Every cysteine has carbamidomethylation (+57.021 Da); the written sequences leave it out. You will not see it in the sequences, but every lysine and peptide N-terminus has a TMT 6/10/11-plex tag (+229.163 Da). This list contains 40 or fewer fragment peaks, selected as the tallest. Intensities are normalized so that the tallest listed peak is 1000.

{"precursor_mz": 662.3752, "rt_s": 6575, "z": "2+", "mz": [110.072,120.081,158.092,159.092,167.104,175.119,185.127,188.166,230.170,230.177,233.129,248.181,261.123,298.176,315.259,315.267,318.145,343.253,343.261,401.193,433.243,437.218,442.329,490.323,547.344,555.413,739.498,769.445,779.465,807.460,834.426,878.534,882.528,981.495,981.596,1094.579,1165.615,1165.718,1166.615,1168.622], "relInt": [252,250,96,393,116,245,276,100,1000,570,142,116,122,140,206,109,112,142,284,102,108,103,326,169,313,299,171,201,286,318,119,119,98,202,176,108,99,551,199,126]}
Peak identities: 175.119 = y1 | 834.426 = y7 | 981.495 = y8 | 343.253 = b1 | 490.323 = b2 | 547.344 = b3 | 807.460 = b5 | 158.092 = y1-NH3 | 401.193 = y3-NH3 | 315.259 = a1 | 779.465 = a5 | 318.145 = int. GPY | 120.081 = imm. F | 159.092 = imm. W | 230.170 = whole tag
Call: LFGPYVWGR (firm, 99%)
Formula: C63[13C]4H95N14[15N]O13
Theoretical neutral mass: 1322.7338 Da
Precursor error: +1.5 ppm
Intensity explained: 45%
Bonds covered: 5 of 8
Protein: Aminopeptidase B (RNPEP, Q9H4A4)
Observed mass: 1322.736 Da
Residues the ladder does not order: P4-Y5, V6-G8

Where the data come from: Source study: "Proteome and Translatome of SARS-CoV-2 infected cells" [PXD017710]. The sample originates from Homo sapiens. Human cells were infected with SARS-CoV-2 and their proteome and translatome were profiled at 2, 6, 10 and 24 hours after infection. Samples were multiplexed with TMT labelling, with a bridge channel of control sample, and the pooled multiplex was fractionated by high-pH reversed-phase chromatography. Conditions of this sample: run type: fraction series; material: cells; fraction: 8. Enzymatic digestion was performed using trypsin. Fragment spectra were generated by HCD and measured on Q Exactive HF.